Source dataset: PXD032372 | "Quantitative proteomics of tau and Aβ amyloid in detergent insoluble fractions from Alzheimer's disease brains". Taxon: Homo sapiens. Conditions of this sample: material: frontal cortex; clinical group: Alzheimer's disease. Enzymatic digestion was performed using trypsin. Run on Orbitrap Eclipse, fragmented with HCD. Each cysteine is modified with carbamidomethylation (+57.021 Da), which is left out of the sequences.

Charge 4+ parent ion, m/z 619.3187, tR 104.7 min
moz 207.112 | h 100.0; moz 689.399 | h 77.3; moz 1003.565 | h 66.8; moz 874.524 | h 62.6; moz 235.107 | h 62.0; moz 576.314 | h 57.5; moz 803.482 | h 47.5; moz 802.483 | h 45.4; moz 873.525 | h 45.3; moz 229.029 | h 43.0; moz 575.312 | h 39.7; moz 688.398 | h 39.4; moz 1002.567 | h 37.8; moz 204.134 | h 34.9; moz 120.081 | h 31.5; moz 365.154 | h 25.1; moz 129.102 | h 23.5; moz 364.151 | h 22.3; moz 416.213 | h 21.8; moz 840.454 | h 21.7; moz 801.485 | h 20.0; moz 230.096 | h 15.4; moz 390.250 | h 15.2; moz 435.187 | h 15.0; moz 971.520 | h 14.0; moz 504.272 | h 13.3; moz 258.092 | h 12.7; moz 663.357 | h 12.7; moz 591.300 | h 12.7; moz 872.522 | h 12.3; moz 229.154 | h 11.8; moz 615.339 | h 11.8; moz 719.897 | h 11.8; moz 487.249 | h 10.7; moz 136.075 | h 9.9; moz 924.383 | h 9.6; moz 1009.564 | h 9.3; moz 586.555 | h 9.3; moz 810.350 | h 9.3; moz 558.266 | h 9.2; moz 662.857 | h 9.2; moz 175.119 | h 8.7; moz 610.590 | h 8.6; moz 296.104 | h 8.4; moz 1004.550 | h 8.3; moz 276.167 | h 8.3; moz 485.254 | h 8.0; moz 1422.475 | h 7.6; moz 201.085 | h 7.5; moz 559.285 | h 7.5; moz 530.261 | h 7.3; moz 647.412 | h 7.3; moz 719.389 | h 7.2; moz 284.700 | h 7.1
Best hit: LPCYFENLLSHFLPQKAPDGK, 0.90
Modified residues: only the fixed ones; Molecular formula: C115H172N28O31S; Error: -0.3 ppm; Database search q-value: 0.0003; Source protein: NmrA-like family domain-containing protein 1 (NMRAL1, Q9HBL8); Location: 152-172; Organism: Homo sapiens; Neutral mass: 2473.246 Da
Fragment annotation: 120.081 Imm-F; 129.102 y1-H2O; 136.075 Imm-Y; 204.134 y2; 416.213 y4; 487.249 y5; 615.339 y6; 662.857 y12(2+); 663.357 y12(2+)+i; 719.389 y13(2+); 719.897 y13(2+)+i; 810.350 b6; 840.454 y8; 924.383 b7
Looks chimeric with: SFEALLADLTR [z=2] - 175.119 y1; 235.107 b2; 276.167 y2; 364.151 b3; 435.187 b4; 504.272 y4; 575.312 y5; 688.398 y6; 801.485 y7; 872.522 y8